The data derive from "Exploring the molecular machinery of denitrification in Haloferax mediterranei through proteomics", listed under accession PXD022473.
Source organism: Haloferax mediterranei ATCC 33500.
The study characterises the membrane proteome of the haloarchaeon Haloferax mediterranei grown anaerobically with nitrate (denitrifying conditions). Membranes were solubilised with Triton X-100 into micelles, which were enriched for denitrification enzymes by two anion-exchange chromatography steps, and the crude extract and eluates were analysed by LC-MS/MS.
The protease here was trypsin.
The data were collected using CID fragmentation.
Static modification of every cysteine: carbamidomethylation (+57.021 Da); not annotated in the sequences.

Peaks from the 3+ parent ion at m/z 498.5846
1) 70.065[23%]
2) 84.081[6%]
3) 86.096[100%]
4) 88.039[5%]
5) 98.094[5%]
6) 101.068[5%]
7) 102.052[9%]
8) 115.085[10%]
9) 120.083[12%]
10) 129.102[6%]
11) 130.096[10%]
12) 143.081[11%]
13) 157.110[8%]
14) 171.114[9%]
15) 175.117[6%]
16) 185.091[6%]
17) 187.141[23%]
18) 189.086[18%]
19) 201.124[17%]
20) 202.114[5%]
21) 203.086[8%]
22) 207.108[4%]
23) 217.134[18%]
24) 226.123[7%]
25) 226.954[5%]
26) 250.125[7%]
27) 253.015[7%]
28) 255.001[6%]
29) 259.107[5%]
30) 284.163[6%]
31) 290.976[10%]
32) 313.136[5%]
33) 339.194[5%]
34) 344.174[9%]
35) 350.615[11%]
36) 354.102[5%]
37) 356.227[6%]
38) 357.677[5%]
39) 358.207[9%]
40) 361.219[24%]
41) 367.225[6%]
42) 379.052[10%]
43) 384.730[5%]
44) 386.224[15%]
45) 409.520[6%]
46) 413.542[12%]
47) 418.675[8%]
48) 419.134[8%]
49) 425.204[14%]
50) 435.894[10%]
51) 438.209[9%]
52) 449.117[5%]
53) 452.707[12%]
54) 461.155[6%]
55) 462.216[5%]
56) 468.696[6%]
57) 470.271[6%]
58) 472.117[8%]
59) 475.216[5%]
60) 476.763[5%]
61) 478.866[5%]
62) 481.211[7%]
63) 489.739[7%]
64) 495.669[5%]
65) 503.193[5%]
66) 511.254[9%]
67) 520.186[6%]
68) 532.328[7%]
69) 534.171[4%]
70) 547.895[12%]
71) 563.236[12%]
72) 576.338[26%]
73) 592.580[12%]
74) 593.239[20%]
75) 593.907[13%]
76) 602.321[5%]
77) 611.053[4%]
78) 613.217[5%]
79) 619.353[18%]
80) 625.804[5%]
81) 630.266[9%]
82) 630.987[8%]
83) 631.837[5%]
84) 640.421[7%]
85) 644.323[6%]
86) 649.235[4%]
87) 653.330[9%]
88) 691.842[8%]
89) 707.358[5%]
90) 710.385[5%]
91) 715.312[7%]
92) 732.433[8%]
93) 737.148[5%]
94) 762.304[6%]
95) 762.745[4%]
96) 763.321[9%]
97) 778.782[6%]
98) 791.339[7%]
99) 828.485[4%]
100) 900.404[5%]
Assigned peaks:
  86.096 immonium L/I
  88.039 immonium D
  175.117 y1
  189.086 b2
  358.207 y6-NH3^2
  361.219 y3
  435.894 y11^3
  520.186 b5
  532.328 y4
  602.321 y5-NH3
  619.353 y5
  644.323 y11-H2O^2
  649.235 b6
  653.330 y11^2
  732.433 y6
  762.304 b7
  828.485 y7-NH3
Interpretation: STESDELISK(+43.01)SVR (90%)
PTMs: carbamylation on K10
Theoretical neutral mass: 1492.7369 Da
Bond coverage: 8 of 12
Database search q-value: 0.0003
Observed mass: 1492.732 Da